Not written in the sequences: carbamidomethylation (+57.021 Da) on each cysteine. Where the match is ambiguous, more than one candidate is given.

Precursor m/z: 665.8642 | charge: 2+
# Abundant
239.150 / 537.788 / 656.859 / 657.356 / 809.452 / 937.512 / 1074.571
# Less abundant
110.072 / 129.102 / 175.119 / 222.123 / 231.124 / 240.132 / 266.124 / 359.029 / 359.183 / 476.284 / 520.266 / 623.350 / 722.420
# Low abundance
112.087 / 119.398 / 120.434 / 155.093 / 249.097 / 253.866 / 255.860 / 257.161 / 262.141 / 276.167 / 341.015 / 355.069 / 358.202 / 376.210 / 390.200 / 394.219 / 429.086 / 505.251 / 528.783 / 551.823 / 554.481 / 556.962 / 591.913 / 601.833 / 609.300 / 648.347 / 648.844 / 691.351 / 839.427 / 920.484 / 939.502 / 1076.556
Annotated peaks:
- y1 +R, 175.119
- y2 +T, 276.167
- y4 +TV, 476.284
- y5 +F, 623.350
- y6 +V, 722.420
- y7 +S, 809.452
- y8 +Q, 937.512
- y9 +H, 1074.571
- y9(2+), 537.788
- y10(2+) +K, 601.833
- b2 +QK, 257.161
- b3 +H, 394.219
- b5 +QS, 609.300
- y3-NH3, 358.202
- y8-NH3, 920.484
- y9-H2O(2+), 528.783
- b2-H2O, 239.150
- b2-NH3, 240.132
- b3-H2O, 376.210
- b4-NH3, 505.251
- b6-NH3, 691.351
- prec-H2O(2+), 656.859
- prec-NH3(2+), 657.356
- int HQ, 266.124
- imm(H), 110.072
- imm(R-NH3), 112.087
Peptide matches: {"QKHQSVFTVTR": 0.99}
Mods: none | Elemental formula: C58H95N19O17 | Monoisotopic mass: 1329.7153 Da | Mass error: -1.1 ppm | Explained intensity: 76% | Cleavages seen: 9 of 10 | Neutral mass: 1329.714 Da

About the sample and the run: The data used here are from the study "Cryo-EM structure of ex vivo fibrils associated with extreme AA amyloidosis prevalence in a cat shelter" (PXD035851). Taxon: Felis catus. Recorded for this sample: strain: domestic short hair; material: kidney; health: AA amyloidosis with renal failure; setting: animal shelter. The protein sample was treated with trypsin for digestion. Tandem mass spectra were obtained on Q Exactive by means of HCD fragmentation.